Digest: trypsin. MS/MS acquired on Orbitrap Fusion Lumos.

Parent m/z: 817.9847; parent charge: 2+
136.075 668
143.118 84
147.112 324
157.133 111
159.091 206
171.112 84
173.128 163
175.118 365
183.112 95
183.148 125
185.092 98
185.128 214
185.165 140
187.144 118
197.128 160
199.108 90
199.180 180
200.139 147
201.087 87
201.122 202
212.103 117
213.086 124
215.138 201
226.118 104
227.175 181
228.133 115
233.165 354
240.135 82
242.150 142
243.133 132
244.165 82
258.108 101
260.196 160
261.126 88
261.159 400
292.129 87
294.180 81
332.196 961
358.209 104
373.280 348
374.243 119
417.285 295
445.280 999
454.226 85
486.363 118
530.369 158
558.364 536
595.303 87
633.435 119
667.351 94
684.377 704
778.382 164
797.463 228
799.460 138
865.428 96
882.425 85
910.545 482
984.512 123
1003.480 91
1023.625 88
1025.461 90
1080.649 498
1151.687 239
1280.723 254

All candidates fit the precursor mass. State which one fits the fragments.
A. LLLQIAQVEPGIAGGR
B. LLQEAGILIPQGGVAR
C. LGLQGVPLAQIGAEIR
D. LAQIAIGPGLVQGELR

B - LLQEAGILIPQGGVAR. Matched b and y ions per candidate: 2 for A, 9 for B, 2 for C and 2 for D.

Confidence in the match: 0.99
Interpreted peaks: 175.118: y1, 684.377: y7, 797.463: y8, 910.545: y9, 1023.625: y10, 1080.649: y11, 1151.687: y12, 1280.723: y13, 227.175: b2, 667.351: y7-NH3, 595.303: b6-NH3, 199.180: a2, 228.133: int. GVA, 242.150: int. AGI, 258.108: int. EAG